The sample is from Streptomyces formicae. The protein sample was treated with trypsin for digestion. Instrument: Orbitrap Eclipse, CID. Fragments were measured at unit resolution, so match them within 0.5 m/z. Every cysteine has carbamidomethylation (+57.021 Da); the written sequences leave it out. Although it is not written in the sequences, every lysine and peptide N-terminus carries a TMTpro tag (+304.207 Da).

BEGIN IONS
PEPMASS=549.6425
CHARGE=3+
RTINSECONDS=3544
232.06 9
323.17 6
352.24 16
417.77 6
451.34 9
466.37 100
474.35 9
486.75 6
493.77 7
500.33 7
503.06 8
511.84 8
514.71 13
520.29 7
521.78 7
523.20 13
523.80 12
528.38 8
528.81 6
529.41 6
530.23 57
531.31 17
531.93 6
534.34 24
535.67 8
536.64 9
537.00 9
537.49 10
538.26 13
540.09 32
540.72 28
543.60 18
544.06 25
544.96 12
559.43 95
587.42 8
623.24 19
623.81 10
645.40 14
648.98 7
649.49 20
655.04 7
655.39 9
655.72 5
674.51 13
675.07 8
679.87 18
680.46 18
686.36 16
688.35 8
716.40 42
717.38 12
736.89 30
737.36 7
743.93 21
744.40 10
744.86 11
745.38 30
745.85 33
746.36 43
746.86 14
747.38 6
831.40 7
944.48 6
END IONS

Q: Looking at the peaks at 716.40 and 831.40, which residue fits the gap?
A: A difference of 115.00 is observed; it matches aspartate (D), residue mass 115.03.

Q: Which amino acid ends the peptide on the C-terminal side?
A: R, arginine.

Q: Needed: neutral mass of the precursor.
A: First m/z − 1.00728, then × 3: 1645.906 Da.

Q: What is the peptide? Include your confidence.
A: RLELDADQLNR [confident, 99%]

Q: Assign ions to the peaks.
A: 466.37 b5 2+, 559.43 b7 2+, 530.23 y4, 716.40 y6, 736.89 b10 2+, 544.06 prec-H2O 3+, 623.24 b8 2+, 679.87 b9 2+, 531.31 y4 13C, 686.36 b3-NH3, 352.24 b3 2+, 645.40 y5, 717.38 y6 13C, 537.49 y9 2+, 528.38 y9-H2O 2+, 831.40 y7, 323.17 y5 2+, 944.48 y8

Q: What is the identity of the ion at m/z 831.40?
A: Ion: y7. m/z: 831.40. Corresponds to the last 7 residues (DADQLNR), charge 1+.

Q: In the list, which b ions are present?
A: b3, b5, b7, b8, b9 and b10.